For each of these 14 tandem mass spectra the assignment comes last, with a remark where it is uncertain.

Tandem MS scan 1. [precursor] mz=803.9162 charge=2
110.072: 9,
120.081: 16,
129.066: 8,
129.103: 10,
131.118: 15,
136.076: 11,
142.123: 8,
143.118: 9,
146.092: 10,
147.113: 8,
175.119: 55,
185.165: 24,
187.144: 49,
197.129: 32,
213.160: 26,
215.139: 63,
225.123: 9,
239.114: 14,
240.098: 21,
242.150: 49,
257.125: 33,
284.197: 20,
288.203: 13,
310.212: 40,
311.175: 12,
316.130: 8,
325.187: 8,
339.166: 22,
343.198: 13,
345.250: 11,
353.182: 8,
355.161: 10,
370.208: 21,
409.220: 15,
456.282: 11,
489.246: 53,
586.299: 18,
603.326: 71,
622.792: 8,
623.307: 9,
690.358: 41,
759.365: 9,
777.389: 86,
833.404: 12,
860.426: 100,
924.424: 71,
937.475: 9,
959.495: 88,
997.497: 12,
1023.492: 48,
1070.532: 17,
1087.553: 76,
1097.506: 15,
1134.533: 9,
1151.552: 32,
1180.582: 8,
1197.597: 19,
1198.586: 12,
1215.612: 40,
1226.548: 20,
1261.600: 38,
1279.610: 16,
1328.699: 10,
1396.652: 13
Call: LTIQQVM(+15.99)SSPW(+31.99)IR 90%
Mass error: -0.4 ppm
Explained intensity: 72%
Neutral mass: 1605.818 Da
Order not fixed by the main ion series: L1-T2, P10-W11
Fragment annotation: 175.119 y1, 288.203 y2, 603.326 y4, 690.358 y5, 777.389 y6, 924.424 y7, 1023.492 y8, 1151.552 y9, 1279.610 y10, 215.139 b2, 456.282 b4, 489.246 y3-NH3, 586.299 y4-NH3, 860.426 y7-CH4SO, 959.495 y8-CH4SO, 1087.553 y9-CH4SO, 1134.533 y9-NH3, 1215.612 y10-CH4SO, 1261.600 y10-H2O, 1328.699 y11-CH4SO, 197.129 b2-H2O, 310.212 b3-H2O, 187.144 a2, 242.150 internal-IQ, 257.125 internal-QQ, 316.130 internal-PW(+31.99), 325.187 internal-TIQ-H2O, 343.198 internal-TIQ, 370.208 internal-IQQ

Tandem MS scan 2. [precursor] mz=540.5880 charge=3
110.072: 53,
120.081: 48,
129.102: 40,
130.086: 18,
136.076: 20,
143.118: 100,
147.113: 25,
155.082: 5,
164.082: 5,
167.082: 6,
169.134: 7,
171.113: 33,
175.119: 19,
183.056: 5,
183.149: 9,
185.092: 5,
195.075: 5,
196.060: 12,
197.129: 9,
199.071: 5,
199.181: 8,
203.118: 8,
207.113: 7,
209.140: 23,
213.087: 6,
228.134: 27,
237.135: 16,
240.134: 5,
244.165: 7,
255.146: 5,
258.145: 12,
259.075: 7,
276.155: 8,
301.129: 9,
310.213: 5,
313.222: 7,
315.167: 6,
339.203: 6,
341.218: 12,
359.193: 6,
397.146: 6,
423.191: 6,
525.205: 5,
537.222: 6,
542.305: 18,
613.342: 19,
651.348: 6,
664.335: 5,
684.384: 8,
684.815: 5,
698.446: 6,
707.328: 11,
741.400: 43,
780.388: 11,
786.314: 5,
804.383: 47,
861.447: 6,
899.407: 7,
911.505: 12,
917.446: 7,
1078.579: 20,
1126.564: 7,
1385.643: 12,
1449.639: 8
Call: AVN(+0.98)GSHQNFLQM(+15.99)EK 45%; alternatively AVNGSHQN(+0.98)FLQM(+15.99)EK 10%
Neutral mass: 1618.742 Da
Fragment annotation for the leading candidate: 147.113 y1, 276.155 y2, 423.191 y3, 664.335 y5, 1449.639 y12, 171.113 b2, 129.102 y1-H2O, 130.086 y1-NH3, 359.193 y3-CH4SO, 861.447 y7-CH4SO, 1126.564 y9-CH4SO, 1385.643 y12-CH4SO, 143.118 a2, 258.145 a3, 397.146 internal-N(+0.98)GSH, 110.072 immonium H, 120.081 immonium F

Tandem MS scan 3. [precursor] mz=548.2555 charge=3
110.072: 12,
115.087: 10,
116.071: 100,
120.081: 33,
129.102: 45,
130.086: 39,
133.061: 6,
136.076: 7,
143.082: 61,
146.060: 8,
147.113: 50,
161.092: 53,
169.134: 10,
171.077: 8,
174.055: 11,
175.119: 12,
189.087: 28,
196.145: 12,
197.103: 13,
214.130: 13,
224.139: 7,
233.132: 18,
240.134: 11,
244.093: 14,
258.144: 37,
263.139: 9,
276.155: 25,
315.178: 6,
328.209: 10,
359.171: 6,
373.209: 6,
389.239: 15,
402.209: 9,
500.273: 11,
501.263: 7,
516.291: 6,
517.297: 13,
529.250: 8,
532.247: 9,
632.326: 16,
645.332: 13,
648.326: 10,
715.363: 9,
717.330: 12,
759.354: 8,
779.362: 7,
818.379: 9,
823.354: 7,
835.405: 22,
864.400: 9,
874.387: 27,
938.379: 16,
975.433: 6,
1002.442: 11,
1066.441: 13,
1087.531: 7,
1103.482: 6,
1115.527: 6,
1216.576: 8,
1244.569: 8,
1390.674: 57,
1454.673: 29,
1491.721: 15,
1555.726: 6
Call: STGRPW(+31.99)FM(+15.99)DQLEK 90%
Mass error: -0.6 ppm
Explained intensity: 50%
Neutral mass: 1641.745 Da
Order not fixed by the main ion series: G3-R4, P5-W6
Fragment annotation: 147.113 y1, 276.155 y2, 389.239 y3, 517.297 y4, 632.326 y5, 779.362 y6, 1454.673 y11, 1555.726 y12, 189.087 b2, 402.209 b4, 717.330 b6, 359.171 b6(2+), 864.400 b7, 129.102 y1-H2O, 130.086 y1-NH3, 258.144 y2-H2O, 500.273 y4-NH3, 715.363 y6-CH4SO, 1390.674 y11-CH4SO, 1491.721 y12-CH4SO, 171.077 b2-H2O, 161.092 a2, 315.178 internal-TGR, 529.250 internal-GRPW(+31.99), 120.081 immonium F

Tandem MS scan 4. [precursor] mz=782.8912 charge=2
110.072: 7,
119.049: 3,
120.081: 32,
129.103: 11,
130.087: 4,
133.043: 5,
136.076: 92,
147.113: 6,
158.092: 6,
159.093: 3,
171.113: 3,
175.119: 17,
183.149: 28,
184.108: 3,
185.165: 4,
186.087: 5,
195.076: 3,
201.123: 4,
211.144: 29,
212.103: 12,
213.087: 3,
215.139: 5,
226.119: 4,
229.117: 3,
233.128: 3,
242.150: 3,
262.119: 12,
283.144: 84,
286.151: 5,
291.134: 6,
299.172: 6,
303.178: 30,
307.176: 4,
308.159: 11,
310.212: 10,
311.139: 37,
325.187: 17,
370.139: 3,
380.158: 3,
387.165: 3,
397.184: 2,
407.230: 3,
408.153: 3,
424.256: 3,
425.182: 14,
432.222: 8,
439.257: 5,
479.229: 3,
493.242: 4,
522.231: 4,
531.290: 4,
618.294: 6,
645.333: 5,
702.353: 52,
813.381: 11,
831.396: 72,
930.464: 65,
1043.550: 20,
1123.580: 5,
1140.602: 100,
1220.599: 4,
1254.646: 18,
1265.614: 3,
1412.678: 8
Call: YFNPLVEGNVEQR 99%
Mass error: -0.2 ppm
Explained intensity: 86%
Neutral mass: 1563.768 Da
Specificity: one end was not made by the enzyme
Order not fixed by the main ion series: Y1-F2
Fragment annotation: 175.119 y1, 303.178 y2, 432.222 y3, 531.290 y4, 645.333 y5, 702.353 y6, 831.396 y7, 930.464 y8, 1043.550 y9, 1140.602 y10, 1254.646 y11, 311.139 b2, 425.182 b3, 522.231 b4, 158.092 y1-NH3, 286.151 y2-NH3, 813.381 y7-H2O, 1123.580 y10-NH3, 408.153 b3-NH3, 618.294 b5-NH3, 283.144 a2, 397.184 a3, 183.149 internal-PL-CO, 184.108 internal-NP-CO, 201.123 internal-VE-CO, 211.144 internal-PL, 212.103 internal-NP, 229.117 internal-VE, 262.119 internal-FN, 310.212 internal-PLV, 325.187 internal-NPL, 424.256 internal-NPLV, 439.257 internal-PLVE, 120.081 immonium F, 136.076 immonium Y

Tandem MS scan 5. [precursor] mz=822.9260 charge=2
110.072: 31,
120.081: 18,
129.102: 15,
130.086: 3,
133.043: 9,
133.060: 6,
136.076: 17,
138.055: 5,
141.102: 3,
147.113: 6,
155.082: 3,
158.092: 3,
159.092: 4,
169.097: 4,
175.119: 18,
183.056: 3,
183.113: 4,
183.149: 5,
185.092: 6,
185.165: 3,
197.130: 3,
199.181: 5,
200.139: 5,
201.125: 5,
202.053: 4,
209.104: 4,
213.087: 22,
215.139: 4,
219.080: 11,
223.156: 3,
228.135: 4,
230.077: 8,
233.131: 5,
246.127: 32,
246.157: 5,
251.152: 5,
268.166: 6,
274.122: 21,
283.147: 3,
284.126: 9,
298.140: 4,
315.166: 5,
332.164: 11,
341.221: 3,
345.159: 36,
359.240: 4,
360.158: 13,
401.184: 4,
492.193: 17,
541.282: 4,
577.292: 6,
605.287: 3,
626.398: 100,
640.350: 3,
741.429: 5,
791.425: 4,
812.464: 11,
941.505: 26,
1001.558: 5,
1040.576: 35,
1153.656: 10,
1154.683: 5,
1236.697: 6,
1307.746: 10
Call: C(+57.02)LAM(+15.99)IVEADPAVLAR 99%
Mass error: -0.0 ppm
Explained intensity: 63%
Neutral mass: 1643.837 Da
Order not fixed by the main ion series: C1-L2, P10-V12
Fragment annotation: 175.119 y1, 246.157 y2, 359.240 y3, 626.398 y6, 741.429 y7, 812.464 y8, 941.505 y9, 1040.576 y10, 1153.656 y11, 274.122 b2, 345.159 b3, 492.193 b4, 158.092 y1-NH3, 1236.697 y12-CH4SO, 541.282 b5-CH4SO, 640.350 b6-CH4SO, 133.043 a1, 246.127 a2, 141.102 internal-PA-CO, 169.097 internal-PA, 185.092 internal-DP-CO, 213.087 internal-DP, 219.080 internal-AM(+15.99), 268.166 internal-PAV, 284.126 internal-ADP, 332.164 internal-LAM(+15.99)

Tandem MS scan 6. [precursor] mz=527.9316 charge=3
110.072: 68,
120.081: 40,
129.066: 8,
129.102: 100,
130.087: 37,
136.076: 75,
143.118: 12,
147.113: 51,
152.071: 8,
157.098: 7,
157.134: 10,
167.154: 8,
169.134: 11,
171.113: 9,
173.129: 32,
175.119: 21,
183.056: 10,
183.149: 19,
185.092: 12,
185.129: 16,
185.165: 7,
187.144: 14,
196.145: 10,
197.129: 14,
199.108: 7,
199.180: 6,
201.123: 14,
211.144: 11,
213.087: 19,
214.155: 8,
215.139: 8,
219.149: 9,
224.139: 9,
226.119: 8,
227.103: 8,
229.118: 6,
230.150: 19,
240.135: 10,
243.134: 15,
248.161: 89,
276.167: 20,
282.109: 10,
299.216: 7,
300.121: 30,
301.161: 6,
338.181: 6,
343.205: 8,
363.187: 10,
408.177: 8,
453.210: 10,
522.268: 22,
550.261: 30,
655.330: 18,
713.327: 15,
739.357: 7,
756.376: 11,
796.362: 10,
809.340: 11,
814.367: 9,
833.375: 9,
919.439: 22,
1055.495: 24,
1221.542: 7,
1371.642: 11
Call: unknown
Neutral mass: 1580.773 Da

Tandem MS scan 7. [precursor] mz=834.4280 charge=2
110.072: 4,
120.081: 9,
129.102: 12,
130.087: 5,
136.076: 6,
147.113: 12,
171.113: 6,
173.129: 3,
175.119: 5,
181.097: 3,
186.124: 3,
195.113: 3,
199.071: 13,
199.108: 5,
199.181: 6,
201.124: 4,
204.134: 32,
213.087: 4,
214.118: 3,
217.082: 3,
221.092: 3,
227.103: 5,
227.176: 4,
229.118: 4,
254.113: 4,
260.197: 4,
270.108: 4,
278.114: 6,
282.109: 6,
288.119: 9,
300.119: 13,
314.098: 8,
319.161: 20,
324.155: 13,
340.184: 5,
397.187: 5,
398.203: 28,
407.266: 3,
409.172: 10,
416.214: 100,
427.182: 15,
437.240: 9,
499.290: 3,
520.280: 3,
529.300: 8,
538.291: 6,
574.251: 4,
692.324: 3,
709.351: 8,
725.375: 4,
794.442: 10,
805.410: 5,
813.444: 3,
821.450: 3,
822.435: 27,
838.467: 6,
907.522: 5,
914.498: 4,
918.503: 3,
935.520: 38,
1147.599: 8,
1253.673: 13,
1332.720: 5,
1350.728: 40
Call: DTTPPELTNGIIPN(+0.98)GK 99%
Mass error: +0.0 ppm
Explained intensity: 61%
Neutral mass: 1666.841 Da
Order not fixed by the main ion series: D1-T2, P5-L7, N9-I11
Fragment annotation: 147.113 y1, 204.134 y2, 319.161 y3, 416.214 y4, 529.300 y5, 813.444 y8, 914.498 y9, 1253.673 y12, 1350.728 y13, 217.082 b2, 129.102 y1-H2O, 130.087 y1-NH3, 186.124 y2-H2O, 398.203 y4-H2O, 1332.720 y13-H2O, 199.071 b2-H2O, 300.119 b3-H2O, 171.113 internal-GI, 181.097 internal-TP-H2O, 195.113 internal-PP, 199.108 internal-TP, 199.181 internal-II-CO, 213.087 internal-PN(+0.98), 227.103 internal-PE, 227.176 internal-II, 270.108 internal-PN(+0.98)G, 324.155 internal-PPE, 437.240 internal-PPEL, 538.291 internal-PPELT

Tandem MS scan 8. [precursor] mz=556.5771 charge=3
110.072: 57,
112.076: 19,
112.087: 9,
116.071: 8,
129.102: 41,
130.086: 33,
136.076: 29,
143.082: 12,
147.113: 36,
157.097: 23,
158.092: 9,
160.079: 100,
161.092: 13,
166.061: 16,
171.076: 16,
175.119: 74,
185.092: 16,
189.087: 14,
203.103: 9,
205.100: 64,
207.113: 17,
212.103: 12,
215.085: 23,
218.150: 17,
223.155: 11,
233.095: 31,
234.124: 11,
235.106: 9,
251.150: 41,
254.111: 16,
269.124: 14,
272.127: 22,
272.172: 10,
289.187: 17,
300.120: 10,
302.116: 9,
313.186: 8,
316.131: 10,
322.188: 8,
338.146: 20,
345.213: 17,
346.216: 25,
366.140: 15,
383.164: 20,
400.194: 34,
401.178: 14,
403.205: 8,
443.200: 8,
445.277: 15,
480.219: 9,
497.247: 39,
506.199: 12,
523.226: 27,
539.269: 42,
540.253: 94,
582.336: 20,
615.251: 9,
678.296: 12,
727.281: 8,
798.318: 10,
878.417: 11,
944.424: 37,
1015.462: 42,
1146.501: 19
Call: MTTSTMASC(+57.02)DHGVAAK 99%
Mass error: -1.1 ppm
Explained intensity: 32%
Neutral mass: 1666.709 Da
Specificity: one end was not made by the enzyme
Order not fixed by the main ion series: M1-T2, T3-T5, S8-D10, G12-V13
Fragment annotation: 147.113 y1, 218.150 y2, 289.187 y3, 445.277 y5, 582.336 y6, 944.424 y9, 1015.462 y10, 1146.501 y11, 233.095 b2, 129.102 y1-H2O, 130.086 y1-NH3, 215.085 b2-H2O, 316.131 b3-H2O, 205.100 a2, 110.072 immonium H

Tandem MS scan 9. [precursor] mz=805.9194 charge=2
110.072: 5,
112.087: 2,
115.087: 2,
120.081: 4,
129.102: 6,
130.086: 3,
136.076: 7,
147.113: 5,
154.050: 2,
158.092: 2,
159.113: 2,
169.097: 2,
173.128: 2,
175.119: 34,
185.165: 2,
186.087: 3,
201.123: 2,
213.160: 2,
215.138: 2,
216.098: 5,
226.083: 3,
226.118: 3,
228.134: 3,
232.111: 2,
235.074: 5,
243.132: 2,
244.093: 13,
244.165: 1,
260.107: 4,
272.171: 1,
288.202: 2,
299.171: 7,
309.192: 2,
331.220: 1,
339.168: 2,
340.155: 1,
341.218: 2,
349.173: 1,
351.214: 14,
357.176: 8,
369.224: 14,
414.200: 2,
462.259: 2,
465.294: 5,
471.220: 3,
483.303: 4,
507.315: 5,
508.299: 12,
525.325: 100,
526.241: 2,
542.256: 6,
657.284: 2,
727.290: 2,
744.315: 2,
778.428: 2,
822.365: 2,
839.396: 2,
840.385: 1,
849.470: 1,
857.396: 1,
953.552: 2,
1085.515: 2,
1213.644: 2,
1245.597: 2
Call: NELNADSLLDPPRR via the M+1 peak 99%
Explained intensity: 70%
Neutral mass: 1609.824 Da (M+1 peak)
Order not fixed by the main ion series: N1-E2, L9-D10
Fragment annotation: 175.119 y1, 331.220 y2, 525.325 y4, 953.552 y8, 244.093 b2, 357.176 b3, 471.220 b4, 542.256 b5, 657.284 b6, 744.315 b7, 857.396 b8, 1085.515 b10, 158.092 y1-NH3, 507.315 y4-H2O, 508.299 y4-NH3, 226.083 b2-H2O, 339.168 b3-H2O, 727.290 b7-NH3, 839.396 b8-H2O, 216.098 a2, 173.128 internal-SL-CO, 186.087 internal-NA, 201.123 internal-SL, 215.138 internal-EL-CO, 228.134 internal-LN, 243.132 internal-EL, 299.171 internal-LNA, 351.214 internal-PPR, 414.200 internal-LNAD, 112.087 immonium R-NH3

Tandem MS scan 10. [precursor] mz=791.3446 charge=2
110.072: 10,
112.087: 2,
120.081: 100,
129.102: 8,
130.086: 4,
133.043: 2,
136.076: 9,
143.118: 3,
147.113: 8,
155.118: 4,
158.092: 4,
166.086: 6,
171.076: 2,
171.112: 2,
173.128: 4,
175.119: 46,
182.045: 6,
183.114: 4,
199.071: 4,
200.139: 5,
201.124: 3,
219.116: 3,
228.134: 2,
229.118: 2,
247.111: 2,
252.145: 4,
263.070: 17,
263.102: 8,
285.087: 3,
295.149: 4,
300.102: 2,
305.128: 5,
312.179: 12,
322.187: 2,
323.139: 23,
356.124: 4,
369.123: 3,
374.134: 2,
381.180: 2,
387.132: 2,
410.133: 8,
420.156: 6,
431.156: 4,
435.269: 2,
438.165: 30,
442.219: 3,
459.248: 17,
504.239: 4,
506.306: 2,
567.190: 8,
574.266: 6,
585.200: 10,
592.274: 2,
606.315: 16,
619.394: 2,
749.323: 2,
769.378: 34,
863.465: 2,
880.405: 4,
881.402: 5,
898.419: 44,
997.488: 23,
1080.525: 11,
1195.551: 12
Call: (+27.99)-FFDM(+15.99)VEYFFHR 85%
Mass error: -0.8 ppm
Explained intensity: 79%
Neutral mass: 1580.675 Da
Order not fixed by the main ion series: F1-F2
Fragment annotation: 175.119 y1, 312.179 y2, 459.248 y3, 606.315 y4, 769.378 y5, 898.419 y6, 997.488 y7, 323.139 b2, 438.165 b3, 585.200 b4, 158.092 y1-NH3, 442.219 y3-NH3, 880.405 y6-H2O, 1080.525 y8-CH4SO, 1195.551 y9-CH4SO, 305.128 b2-H2O, 420.156 b3-H2O, 567.190 b4-H2O, 201.124 internal-VE-CO, 219.116 internal-M(+15.99)V-CO, 229.118 internal-VE, 247.111 internal-M(+15.99)V, 263.070 internal-DM(+15.99), 263.102 internal-FD, 110.072 immonium H, 112.087 immonium R-NH3, 120.081 immonium F, 136.076 immonium Y

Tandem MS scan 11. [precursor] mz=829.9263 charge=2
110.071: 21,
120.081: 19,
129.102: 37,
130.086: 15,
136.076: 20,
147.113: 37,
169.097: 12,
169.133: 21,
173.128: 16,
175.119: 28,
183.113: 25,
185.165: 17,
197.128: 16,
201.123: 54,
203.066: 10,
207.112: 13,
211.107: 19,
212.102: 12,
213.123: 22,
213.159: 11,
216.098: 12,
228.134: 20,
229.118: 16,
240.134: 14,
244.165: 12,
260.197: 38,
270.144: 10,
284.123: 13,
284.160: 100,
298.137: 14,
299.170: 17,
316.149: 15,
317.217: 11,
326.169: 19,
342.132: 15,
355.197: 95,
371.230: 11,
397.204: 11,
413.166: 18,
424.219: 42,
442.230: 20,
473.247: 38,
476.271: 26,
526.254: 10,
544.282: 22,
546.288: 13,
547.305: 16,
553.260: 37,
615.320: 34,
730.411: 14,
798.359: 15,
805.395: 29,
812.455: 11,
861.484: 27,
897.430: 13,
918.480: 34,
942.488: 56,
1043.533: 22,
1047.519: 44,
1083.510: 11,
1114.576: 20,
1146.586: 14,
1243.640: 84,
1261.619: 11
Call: VTTNPVELW(+3.99)AAPNSR 90%
Mass error: -2.6 ppm
Explained intensity: 36%
Neutral mass: 1657.838 Da
Order not fixed by the main ion series: V1-T2, T3-N4, P12-S14
Fragment annotation: 175.119 y1, 473.247 y4, 544.282 y5, 615.320 y6, 805.395 y7, 918.480 y8, 1047.519 y9, 1146.586 y10, 1243.640 y11, 201.123 b2, 183.113 b2-H2O, 284.160 b3-H2O, 173.128 a2, 240.134 internal-AAP, 326.169 internal-PVE

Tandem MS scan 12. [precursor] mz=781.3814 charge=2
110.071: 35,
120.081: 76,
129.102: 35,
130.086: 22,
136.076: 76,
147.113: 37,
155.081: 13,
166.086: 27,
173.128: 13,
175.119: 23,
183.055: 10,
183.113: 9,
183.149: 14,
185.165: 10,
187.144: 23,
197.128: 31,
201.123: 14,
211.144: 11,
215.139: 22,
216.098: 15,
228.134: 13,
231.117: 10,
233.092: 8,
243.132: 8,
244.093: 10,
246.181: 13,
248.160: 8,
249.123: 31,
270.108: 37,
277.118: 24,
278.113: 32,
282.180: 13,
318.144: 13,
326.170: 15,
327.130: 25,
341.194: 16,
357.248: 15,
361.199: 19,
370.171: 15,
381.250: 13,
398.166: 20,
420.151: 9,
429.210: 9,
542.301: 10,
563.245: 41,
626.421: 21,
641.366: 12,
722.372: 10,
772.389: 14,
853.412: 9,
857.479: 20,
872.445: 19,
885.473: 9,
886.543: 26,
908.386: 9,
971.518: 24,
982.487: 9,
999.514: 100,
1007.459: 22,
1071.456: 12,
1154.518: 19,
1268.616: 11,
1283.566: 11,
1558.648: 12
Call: FGRPWQLNPGDGAF 90%
Mass error: +0.6 ppm
Explained intensity: 34%
Neutral mass: 1560.748 Da
Specificity: one end was not made by the enzyme
Order not fixed by the main ion series: F1-R3, P4-Q6, P9-D11, G12-A13
Fragment annotation: 166.086 y1, 563.245 y6, 361.199 b3, 772.389 b6, 885.473 b7, 999.514 b8, 1268.616 b11, 982.487 b8-NH3, 857.479 a7, 971.518 a8, 244.093 internal-DGA, 270.108 internal-PGD, 327.130 internal-PGDG, 398.166 internal-PGDGA, 120.081 immonium F

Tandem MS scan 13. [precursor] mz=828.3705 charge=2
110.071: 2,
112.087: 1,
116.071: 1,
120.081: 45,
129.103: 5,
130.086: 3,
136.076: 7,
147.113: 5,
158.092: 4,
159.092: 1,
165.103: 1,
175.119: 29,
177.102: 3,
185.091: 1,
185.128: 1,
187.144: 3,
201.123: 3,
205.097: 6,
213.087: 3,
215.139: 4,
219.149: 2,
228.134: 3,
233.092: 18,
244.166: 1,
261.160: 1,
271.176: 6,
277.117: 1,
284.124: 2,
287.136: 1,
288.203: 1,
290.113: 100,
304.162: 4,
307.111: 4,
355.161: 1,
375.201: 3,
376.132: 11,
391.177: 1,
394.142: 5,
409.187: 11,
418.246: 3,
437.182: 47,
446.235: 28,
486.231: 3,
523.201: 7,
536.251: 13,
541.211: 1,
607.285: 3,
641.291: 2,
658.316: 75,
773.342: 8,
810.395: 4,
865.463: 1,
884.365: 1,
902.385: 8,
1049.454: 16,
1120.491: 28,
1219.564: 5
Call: (+27.99)-GFGFVAFEDPDAAER 90%
Mass error: +0.1 ppm
Explained intensity: 83%
Neutral mass: 1654.726 Da
Order not fixed by the main ion series: G1-F2, P10-D11
Fragment annotation: 175.119 y1, 304.162 y2, 375.201 y3, 446.235 y4, 658.316 y6, 773.342 y7, 902.385 y8, 1049.454 y9, 1120.491 y10, 1219.564 y11, 233.092 b2, 290.113 b3, 437.182 b4, 536.251 b5, 607.285 b6, 158.092 y1-NH3, 287.136 y2-NH3, 641.291 y6-NH3, 205.097 a2, 409.187 a4, 185.091 internal-DP-CO, 213.087 internal-DP, 277.117 internal-FE, 284.124 internal-PDA, 355.161 internal-PDAA, 112.087 immonium R-NH3, 120.081 immonium F

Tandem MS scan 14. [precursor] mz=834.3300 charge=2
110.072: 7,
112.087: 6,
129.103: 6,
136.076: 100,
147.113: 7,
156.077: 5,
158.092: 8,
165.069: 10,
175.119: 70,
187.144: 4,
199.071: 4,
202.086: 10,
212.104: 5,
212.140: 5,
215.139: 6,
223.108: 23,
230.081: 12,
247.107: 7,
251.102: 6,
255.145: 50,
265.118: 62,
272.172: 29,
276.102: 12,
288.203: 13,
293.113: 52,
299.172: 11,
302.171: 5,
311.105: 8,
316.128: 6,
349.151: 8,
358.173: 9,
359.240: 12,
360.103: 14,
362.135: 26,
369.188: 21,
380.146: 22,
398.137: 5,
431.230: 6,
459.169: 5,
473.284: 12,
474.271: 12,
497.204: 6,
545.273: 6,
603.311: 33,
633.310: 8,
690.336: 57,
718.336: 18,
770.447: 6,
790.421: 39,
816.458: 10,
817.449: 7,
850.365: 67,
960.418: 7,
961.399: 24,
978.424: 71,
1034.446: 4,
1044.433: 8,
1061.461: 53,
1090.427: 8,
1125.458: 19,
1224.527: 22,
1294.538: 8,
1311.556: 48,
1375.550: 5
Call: YESYM(+15.99)QC(+57.02)GC(+57.02)NALR 99%
Mass error: -5.0 ppm
Explained intensity: 66%
Neutral mass: 1666.645 Da
Order not fixed by the main ion series: Y1-E2
Fragment annotation: 175.119 y1, 288.203 y2, 359.240 y3, 473.284 y4, 633.310 y5, 690.336 y6, 850.365 y7, 978.424 y8, 1125.458 y9, 1375.550 y11, 293.113 b2, 380.146 b3, 158.092 y1-NH3, 961.399 y8-NH3, 1061.461 y9-CH4SO, 1224.527 y10-CH4SO, 1311.556 y11-CH4SO, 362.135 b3-H2O, 265.118 a2, 223.108 internal-SY-CO, 251.102 internal-SY, 276.102 internal-M(+15.99)Q, 299.172 internal-NAL, 311.105 internal-YM(+15.99), 398.137 internal-SYM(+15.99), 112.087 immonium R-NH3, 136.076 immonium Y

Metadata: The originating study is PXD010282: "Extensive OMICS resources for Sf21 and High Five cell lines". Species in the dataset: Spodoptera frugiperda and Trichoplusia ni. Digestion enzyme: trypsin. Multiply charged fragments may be listed at their singly charged m/z, since the data were charge-deconvoluted.